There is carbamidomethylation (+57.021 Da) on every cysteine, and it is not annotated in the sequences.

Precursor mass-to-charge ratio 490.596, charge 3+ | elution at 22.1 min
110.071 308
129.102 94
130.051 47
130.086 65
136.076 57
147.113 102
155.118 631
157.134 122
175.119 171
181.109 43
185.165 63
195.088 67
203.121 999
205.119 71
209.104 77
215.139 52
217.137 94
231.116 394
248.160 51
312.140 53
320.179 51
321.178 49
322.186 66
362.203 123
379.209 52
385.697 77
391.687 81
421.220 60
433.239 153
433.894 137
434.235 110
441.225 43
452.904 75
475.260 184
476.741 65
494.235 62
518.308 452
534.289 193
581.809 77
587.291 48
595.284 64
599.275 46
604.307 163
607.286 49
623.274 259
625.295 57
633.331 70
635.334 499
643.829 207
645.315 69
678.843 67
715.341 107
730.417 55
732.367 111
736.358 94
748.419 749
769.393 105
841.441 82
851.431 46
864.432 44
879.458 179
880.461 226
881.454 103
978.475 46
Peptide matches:
- IGHALHAHDPVFR [99%]
Modified residues: none
Matched intensity: 20%
Cleavages seen: 11 of 12
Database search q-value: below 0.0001
Protein: Phytanoyl-CoA dioxygenase domain-containing protein 1 (Phyhd1, Q9DB26)
Residues: 103-115
Taxon: Mus musculus
Order taken from the database: P10-V11
What each peak is: 175.119: y1+, 322.186: y2+, 518.308: y4+, 633.331: y5+, 385.697: y6++, 841.441: y7+, 421.220: y7++, 978.475: y8+, 581.809: y10++, 433.894: y11+++, 678.843: y12++, 452.904: y12+++, 379.209: b4+, 476.741: b9++, 110.071: H immonium
Another precursor seems to contribute: VMLTTAGGTK, charge 2, m/z 489.77; its peaks: 147.113: y1+, 231.116: b2+, 248.160: y2+, 362.203: y4+, 433.239: y5+, 534.289: y6+, 635.334: y7+, 748.419: y8+, 879.458: y9+

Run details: Organisms in this study: Homo sapiens and Mus musculus. The sample: strain: C57BL/6; material: cerebellum; genotype: Sacs knockout; extract: whole tissue lysate (8 M urea); method: Orbitrap Exploris 480. The proteins underwent trypsin digestion. The peptide ions were fragmented by HCD.